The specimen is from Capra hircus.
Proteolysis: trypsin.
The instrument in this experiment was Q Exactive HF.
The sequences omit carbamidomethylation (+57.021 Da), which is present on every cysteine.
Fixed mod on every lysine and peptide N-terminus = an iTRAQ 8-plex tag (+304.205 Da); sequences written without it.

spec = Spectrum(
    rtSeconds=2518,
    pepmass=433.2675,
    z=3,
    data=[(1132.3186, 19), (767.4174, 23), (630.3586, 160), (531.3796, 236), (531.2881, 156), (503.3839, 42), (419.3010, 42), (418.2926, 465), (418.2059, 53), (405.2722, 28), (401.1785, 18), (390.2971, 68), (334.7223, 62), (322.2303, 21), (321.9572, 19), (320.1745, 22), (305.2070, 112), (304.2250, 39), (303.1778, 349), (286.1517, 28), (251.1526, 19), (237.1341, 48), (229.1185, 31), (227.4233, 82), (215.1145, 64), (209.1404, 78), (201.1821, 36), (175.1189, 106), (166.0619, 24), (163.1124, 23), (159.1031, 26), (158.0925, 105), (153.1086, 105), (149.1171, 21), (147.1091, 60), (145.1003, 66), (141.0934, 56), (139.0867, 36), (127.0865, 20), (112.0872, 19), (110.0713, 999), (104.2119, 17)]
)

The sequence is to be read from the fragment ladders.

Converting the precursor at m/z 433.2675 (3+) to neutral mass gives 1296.781 Da.

From the C-terminus, the y series, with water plus one proton (19.018) as its origin:
y1 175.1189: +156.1011 = R
y(n) 303.1778: +128.0589 = a gap that may be Q, or A + G (this step gives no order)
y(n) 418.2059: +115.0281 = D
y(n) 531.2881: +113.0822 = L/I
y(n) 630.3586: +99.0705 = V
y(n) 767.4174: +137.0588 = H
MH+ - last y ion: 530.37 = maybe L/I + L/I, after taking off the terminal +304.21

From the N-terminus, the b series, with one proton (1.007) as its origin:
b1 418.2926: +417.2853 = L/I with the terminal +304.21
b2 531.3796: +113.0870 = L/I

Sequence with mass gaps: LLHVLD<gap 128.0589>R. Mass does not tell L from I, so L stands for either.

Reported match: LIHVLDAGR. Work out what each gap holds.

- AG: calculated 128.059, observed 128.0589
Peptide mass: 1296.782 Da (calculated).

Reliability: 99%
Ions assigned: 110.0713 is imm H; 418.2926 is b1; 303.1778 is y3; 531.3796 is b2; 630.3586 is y6; 531.2881 is y5; 175.1189 is y1; 158.0925 is y1-NH3; 209.1404 is HV-CO internal; 390.2971 is a1; 215.1145 is y2-NH3; 334.7223 is b3++; 418.2059 is y4; 237.1341 is HV internal; 503.3839 is a2; 229.1185 is LD internal; 286.1517 is y3-NH3; 767.4174 is y7; 112.0872 is imm R-NH3; 251.1526 is IH internal; 401.1785 is y4-NH3